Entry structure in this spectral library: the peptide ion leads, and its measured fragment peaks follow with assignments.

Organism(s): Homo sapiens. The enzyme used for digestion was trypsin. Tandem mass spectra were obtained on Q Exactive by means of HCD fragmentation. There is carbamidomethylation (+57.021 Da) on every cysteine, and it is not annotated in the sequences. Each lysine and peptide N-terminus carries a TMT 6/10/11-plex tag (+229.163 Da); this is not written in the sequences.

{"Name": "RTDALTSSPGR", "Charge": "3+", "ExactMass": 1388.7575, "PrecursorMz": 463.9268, "peaks": {"158.092": [7, "y(1)-NH3"],"167.055": 17,"169.052": 5,"172.108": 4,"175.119": [19, "y(1)"],"193.639": [4, "b(1)²⁺"],"223.063": 7,"225.043": 8,"230.170": [25, "intact tag"],"248.180": 47,"265.684": 17,"279.663": 4,"301.676": [71, "b(3)²⁺"],"312.166": [13, "y(3)-NH3"],"329.193": [10, "y(3)"],"337.194": [10, "b(4)²⁺"],"343.014": 7,"359.028": 28,"361.025": 100,"376.276": 11,"379.739": 9,"388.238": 4,"416.225": [6, "y(4)"],"431.086": 12,"435.253": [7, "b(6)-H2O²⁺"],"442.255": 5,"442.933": 9,"444.261": [5, "b(6)²⁺"],"444.744": 4,"473.778": 4,"478.770": [5, "b(7)-H2O²⁺"],"503.257": [13, "y(5)"],"522.287": [5, "b(8)-H2O²⁺"],"546.307": 4,"585.319": [18, "b(3)-NH3"],"604.305": [20, "y(6)"],"656.356": [11, "b(4)-NH3"],"717.389": [4, "y(7)"],"769.437": [5, "b(5)-NH3"],"788.425": [14, "y(8)"]}}
Probability: 99%

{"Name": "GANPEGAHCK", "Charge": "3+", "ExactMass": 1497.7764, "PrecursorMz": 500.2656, "peaks": {"136.076": 3,"155.093": 3,"175.119": 4,"195.076": 3,"199.107": [4, "int(PE-CO)"],"209.103": [3, "int(AH)"],"227.102": [4, "int(PE)"],"230.170": [46, "intact tag"],"248.181": 27,"262.655": 4,"284.125": [4, "int(PEG)"],"285.165": 3,"287.191": [4, "b(1)"],"330.233": [11, "a(2)"],"337.186": [25, "y(3)²⁺"],"341.175": 3,"349.687": 8,"351.211": 3,"358.229": [18, "b(2)"],"367.229": 19,"376.276": [40, "y(1)"],"403.173": 13,"444.277": [6, "a(3)"],"466.297": 8,"472.271": [100, "b(3)"],"514.203": 3,"514.263": [8, "y(7)²⁺"],"536.306": [82, "y(2)"],"636.403": 6,"647.301": 3,"670.373": [3, "a(5)"],"671.832": 3,"673.364": [10, "y(3)"],"698.366": [15, "b(5)"],"755.387": [32, "b(6)"],"798.433": [16, "a(7)"],"801.424": [10, "y(5)"],"814.419": 3,"826.426": [17, "b(7)"],"1027.518": [3, "y(7)"]}}
Probability: 99%